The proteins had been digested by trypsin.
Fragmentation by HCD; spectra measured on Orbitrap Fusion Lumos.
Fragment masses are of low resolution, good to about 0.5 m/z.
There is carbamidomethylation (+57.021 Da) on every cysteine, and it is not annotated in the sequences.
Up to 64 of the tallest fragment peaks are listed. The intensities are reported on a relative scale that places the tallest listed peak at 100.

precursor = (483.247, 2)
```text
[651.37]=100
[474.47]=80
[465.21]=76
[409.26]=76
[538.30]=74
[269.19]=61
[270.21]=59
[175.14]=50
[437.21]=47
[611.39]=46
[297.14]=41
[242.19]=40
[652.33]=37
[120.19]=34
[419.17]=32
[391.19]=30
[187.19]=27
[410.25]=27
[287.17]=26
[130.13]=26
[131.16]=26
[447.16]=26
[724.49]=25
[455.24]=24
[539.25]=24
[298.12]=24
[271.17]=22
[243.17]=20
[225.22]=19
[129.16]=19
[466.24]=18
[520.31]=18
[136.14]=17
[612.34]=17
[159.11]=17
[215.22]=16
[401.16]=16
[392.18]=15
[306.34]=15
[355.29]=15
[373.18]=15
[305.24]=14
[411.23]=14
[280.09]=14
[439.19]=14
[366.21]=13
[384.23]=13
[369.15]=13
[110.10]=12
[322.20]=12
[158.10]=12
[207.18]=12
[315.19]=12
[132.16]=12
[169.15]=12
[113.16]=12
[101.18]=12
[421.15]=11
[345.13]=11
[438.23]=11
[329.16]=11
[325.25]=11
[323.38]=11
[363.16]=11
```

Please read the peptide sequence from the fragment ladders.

The precursor m/z of 483.247 at charge 2+ translates to a neutral mass of 964.479 Da.

y series | from C-terminus | start H2O + H+ (19.018):
y1 175.14: +156.12 = R
y2 322.20: +147.06 = F
y3 409.26: +87.06 = S
y4 538.30: +129.04 = E
y5 651.37: +113.07 = L/I
Delta (MH+ - last y): 314.12 = a gap that fits K/Q + W (order open)

So far the sequence reads [gap 314.12]LESFR, with masses in place of the unread parts. L = Leu or Ile.

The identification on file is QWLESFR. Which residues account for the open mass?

- QW: calculated 314.138, observed 314.12
Whole peptide: calculated 964.477 Da, measured 964.479.

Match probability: 0.98
Fragment assignments: 651.37 [y5], 474.47 [precursor-H2O(2+)], 409.26 [y3], 538.30 [y4], 175.14 [y1], 297.14 [b2-H2O], 652.33 [y5 isotope], 120.19 [imm. F], 419.17 [y6(2+)], 391.19 [y3-H2O], 287.17 [a2], 159.11 [imm. W], 322.20 [y2], 315.19 [b2], 101.18 [a1]